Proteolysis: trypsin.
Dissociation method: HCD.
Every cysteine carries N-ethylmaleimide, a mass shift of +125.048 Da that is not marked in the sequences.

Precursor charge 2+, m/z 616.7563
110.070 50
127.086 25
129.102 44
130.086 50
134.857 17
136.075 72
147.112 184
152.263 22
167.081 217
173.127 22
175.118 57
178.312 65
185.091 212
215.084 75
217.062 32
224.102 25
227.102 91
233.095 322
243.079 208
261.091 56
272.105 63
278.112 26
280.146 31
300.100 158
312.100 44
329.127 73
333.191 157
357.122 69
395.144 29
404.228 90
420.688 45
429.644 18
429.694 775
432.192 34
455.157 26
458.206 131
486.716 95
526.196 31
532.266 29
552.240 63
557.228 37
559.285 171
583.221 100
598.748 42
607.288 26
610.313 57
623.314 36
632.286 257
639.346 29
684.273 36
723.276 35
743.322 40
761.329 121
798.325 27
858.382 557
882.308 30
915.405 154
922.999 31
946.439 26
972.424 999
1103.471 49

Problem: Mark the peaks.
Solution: y1-H2O+ (129.10), y1-NH3+ (130.09), y1+ (147.11), int(PE) (227.10), a2+ (233.10), b2-H2O+ (243.08), b2+ (261.09), b3-H2O+ (300.10), y2+ (333.19), b4-H2O+ (357.12), y3+ (404.23), y6-H2O++ (420.69), y6++ (429.69), int(PEC) (455.16), y7++ (458.21), y8++ (486.72), int(PECA) (526.20), y9++ (552.24), b6-H2O+ (583.22), y4+ (632.29), y5-H2O+ (743.32), y5+ (761.33), y6+ (858.38), b8-H2O+ (882.31), y7+ (915.41), y8+ (972.42), y9+ (1103.47)

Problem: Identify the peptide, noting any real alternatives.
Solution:
  EMGGPECAWK, 99%

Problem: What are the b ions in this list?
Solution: b2.